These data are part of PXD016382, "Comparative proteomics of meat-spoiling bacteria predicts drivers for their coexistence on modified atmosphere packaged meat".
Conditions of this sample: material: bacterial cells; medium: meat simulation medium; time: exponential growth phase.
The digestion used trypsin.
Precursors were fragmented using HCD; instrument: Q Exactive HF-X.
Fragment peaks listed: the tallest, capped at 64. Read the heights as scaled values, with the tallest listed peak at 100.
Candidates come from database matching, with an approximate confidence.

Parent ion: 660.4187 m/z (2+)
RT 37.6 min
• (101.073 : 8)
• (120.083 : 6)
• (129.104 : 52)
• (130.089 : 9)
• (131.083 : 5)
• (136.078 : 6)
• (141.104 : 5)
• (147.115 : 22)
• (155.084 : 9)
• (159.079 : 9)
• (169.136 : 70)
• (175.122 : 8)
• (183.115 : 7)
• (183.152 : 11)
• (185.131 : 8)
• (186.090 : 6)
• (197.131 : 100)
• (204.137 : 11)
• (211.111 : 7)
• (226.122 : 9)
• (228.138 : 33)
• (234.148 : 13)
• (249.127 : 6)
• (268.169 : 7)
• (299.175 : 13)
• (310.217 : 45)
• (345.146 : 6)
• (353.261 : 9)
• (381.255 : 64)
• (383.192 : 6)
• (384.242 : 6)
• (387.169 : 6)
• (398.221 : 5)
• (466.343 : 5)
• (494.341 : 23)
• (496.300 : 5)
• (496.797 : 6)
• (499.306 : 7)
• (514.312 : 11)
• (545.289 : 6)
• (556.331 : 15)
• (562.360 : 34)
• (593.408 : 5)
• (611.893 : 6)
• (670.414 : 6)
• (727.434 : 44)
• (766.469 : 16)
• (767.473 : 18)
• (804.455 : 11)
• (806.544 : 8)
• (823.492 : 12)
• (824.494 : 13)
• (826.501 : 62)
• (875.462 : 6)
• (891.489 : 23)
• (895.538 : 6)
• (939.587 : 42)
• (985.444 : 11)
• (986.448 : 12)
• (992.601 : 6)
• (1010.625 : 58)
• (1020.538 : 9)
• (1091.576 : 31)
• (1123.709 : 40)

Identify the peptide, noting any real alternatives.
PVIAIVGRPNVGK
Reliability: 99%

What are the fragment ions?
y1-H2O at 129.104, y1-NH3 at 130.089, y1 at 147.115, a2 at 169.136, int. IA at 185.131, b2 at 197.131, y2 at 204.137, b3 at 310.217, a4 at 353.261, b4 at 381.255, a5 at 466.343, b5 at 494.341, y11^2 at 562.360, b6 at 593.408, y12^2 at 611.893, y6 at 670.414, y7 at 727.434, b8 at 806.544, y8 at 826.501, y9 at 939.587, y10 at 1010.625, y11 at 1123.709

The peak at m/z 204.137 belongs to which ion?
Identity of m/z 204.137: y2 - the last 2 residues (GK), charge 1+.